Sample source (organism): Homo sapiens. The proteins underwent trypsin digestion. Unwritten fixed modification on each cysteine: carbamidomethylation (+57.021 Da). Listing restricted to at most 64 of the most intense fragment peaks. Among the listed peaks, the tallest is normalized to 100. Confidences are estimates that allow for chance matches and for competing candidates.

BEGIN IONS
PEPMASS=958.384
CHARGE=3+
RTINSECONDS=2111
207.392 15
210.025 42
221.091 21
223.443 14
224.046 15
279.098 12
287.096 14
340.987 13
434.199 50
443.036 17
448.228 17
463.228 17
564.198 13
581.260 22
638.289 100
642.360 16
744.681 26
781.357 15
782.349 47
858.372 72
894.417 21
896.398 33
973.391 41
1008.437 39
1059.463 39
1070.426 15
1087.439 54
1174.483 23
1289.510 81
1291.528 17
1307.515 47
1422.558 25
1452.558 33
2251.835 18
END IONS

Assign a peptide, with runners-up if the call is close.
RGAYGGGYGGYDDYNGYNDGYGFGSDR, 99%

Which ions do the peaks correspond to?
mz,ion
221.091,internal YG
279.098,internal YD
287.096,internal NDG
434.199,y4
448.228,b4
581.260,y5
638.289,y6
782.349,b8
858.372,y8
896.398,b10
973.391,y9
1059.463,b11
1070.426,y10-17
1087.439,y10
1174.483,b12
1289.510,b13
1307.515,y12
1452.558,b14

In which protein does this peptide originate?
Heterogeneous nuclear ribonucleoprotein H (HNRNPH1, P31943), residues 233 to 259.